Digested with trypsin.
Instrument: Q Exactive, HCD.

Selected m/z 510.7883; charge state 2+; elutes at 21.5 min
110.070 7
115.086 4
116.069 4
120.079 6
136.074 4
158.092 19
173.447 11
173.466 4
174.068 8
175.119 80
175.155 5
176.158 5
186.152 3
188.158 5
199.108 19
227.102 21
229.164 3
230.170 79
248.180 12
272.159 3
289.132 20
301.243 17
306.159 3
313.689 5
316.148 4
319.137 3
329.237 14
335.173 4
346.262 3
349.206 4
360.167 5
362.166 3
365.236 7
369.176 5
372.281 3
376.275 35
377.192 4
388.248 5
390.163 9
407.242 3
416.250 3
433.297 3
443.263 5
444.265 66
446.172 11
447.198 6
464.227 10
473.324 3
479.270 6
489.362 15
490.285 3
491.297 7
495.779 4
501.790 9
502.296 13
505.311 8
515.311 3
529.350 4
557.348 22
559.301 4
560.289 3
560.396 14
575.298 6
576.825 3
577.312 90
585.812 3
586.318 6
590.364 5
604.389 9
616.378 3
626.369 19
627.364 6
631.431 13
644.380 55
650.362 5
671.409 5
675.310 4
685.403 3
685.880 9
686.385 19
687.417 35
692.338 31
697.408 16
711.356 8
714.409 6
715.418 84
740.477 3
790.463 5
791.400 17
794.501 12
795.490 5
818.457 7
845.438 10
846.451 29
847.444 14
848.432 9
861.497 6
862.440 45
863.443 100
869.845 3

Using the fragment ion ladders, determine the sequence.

Taking the precursor at m/z 510.7883 with its charge of 2+, we get a neutral mass of 1019.562 Da.

The y series is read from the C-terminus and starts from water plus a proton (19.018):
y1 175.119: +156.101 = R
y2 306.159: +131.040 = M
y3 377.192: +71.033 = A
y4 464.227: +87.035 = S
y5 577.312: +113.085 = L/I
y6 692.338: +115.026 = D
Whole peptide (MH+) minus the last y ion: 328.23 = V with the terminal +229.16

b series | from N-terminus | start H+ (1.007):
b1 329.237: +328.230 = V with the terminal +229.16
b2 444.265: +115.028 = D
b3 557.348: +113.083 = L/I
b4 644.380: +87.032 = S
b5 715.418: +71.038 = A
b6 846.451: +131.033 = M
Remaining mass between the last b ion and MH+ - H2O: 156.11 = R

The matched sequence, (+229.16)-VDISAMR, has a theoretical mass of 1019.564 Da. The masses do not tell L from I, so that choice is not read from the ladders.

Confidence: 0.99
Peak labels:
158.092 y1-NH3
175.119 y1
230.170 tag ion
272.159 int(ISA)
289.132 y2-NH3
301.243 a1
306.159 y2
316.148 int(DIS)
329.237 b1
360.167 y3-NH3
377.192 y3
444.265 b2
447.198 y4-NH3
464.227 y4
529.350 a3
557.348 b3
559.301 y5-H2O
560.289 y5-NH3
577.312 y5
626.369 b4-H2O
644.380 b4
675.310 y6-NH3
687.417 a5
692.338 y6
697.408 b5-H2O
715.418 b5
818.457 a6
846.451 b6